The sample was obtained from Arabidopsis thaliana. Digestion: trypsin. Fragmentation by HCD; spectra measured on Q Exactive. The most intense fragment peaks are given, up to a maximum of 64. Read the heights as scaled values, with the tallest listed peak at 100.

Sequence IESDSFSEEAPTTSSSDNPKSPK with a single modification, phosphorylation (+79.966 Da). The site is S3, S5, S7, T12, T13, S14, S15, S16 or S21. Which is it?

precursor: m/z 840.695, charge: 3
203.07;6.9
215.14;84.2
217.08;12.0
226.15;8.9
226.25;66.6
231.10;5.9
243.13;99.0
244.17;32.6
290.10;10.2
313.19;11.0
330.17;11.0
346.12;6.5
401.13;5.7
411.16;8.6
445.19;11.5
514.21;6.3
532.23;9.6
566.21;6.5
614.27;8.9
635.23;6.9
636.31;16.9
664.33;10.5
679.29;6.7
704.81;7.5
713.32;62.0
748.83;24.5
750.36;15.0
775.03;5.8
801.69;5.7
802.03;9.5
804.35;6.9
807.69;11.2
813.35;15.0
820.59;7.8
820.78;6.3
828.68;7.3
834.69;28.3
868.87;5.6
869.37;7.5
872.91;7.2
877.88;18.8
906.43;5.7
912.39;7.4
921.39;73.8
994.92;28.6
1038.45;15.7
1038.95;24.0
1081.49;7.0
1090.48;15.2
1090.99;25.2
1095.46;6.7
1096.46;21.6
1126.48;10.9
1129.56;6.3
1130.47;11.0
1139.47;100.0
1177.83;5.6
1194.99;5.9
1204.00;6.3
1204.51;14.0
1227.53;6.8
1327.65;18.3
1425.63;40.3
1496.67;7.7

With the modification on S21 there is a fit to y3 at 411.16, y5 at 636.31 and y6 at 750.36; with it on S16 there is not. When tested against y3 at 411.16, y5 at 636.31 and y6 at 750.36, the placement at S21 holds and the placement at S15 does not. It is S21, and not S14, that fits y3 at 411.16, y5 at 636.31 and y6 at 750.36. S21 carries the modification: IESDSFSEEAPTTSSSDNPKS[+79.9663]PK.

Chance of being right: 0.99
Matched peaks: 203.07 (SD internal), 215.14 (a2), 217.08 (ES internal), 226.15 (y2-H2O), 243.13 (b2), 244.17 (y2), 290.10 (SDS internal), 313.19 (y3-H3PO4), 330.17 (b3), 346.12 (SEE internal), 411.16 (y3), 445.19 (b4), 514.21 (b5-H2O), 532.23 (b5), 614.27 (y11^2+), 636.31 (y5), 664.33 (y13-H3PO4^2+), 679.29 (b6), 704.81 (y13-NH3^2+), 713.32 (y13^2+), 748.83 (y14^2+), 750.36 (y6), 804.35 (y15-H2O^2+), 813.35 (y15^2+), 834.69 (p-H2O^3+), 868.87 (y16-H2O^2+), 869.37 (y16-H2O^2+ M+1), 877.88 (y16^2+), 912.39 (y17-H2O^2+), 921.39 (y17^2+), 994.92 (y18^2+), 1038.45 (y19^2+), 1038.95 (y19^2+ M+1), 1090.48 (y21-H3PO4^2+), 1090.99 (y21-H3PO4^2+ M+1), 1095.46 (b10), 1126.48 (y10), 1129.56 (y11-H3PO4), 1130.47 (y21-H2O^2+), 1139.47 (y21^2+), 1194.99 (y22-H2O^2+), 1204.00 (y22^2+), 1204.51 (y22^2+ M+1), 1227.53 (y11), 1327.65 (y13-H3PO4), 1425.63 (y13), 1496.67 (y14)